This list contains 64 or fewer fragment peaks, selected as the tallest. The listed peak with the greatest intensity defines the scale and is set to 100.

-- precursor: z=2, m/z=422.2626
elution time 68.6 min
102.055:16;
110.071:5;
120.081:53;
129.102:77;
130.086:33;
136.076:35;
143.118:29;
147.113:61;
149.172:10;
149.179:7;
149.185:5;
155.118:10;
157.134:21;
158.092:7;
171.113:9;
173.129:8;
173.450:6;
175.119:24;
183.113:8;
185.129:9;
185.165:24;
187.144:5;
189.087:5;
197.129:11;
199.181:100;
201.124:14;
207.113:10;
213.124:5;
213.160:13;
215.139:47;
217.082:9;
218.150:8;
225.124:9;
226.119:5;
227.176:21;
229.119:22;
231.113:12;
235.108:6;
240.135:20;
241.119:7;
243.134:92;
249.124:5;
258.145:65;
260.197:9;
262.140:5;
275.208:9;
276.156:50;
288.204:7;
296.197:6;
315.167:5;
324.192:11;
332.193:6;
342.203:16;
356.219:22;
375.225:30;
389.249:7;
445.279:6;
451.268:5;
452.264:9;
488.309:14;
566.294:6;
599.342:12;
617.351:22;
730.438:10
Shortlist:
1. LIELVEK: 30%
2. ILELVEK: 30%
3. ILEIVEK: 30%
Leucine and isoleucine cannot be told apart here.
Interpreted peaks, taking the likeliest candidate:
- a2, 199.181
- y1-H2O, 129.102
- y2-H2O, 258.145
- y1, 147.113
- y2, 276.156
- y1-NH3, 130.086
- y3, 375.225
- y5, 617.351
- b3, 356.219
- b2, 227.176
- internal ELV, 342.203
- E immonium, 102.055
- y4, 488.309
- y5-H2O, 599.342
- internal ELV-H2O, 324.192
- y6, 730.438

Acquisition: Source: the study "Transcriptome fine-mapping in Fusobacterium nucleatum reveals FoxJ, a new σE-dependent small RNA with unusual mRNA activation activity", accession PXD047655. The sample under study is from Fusobacterium nucleatum subsp. nucleatum ATCC 23726. Sample conditions: strain: ATCC 23726; material: cells; genome: NZ_CP028109.1. The protease used was trypsin. Mass spectrometer Orbitrap Fusion, fragmentation HCD.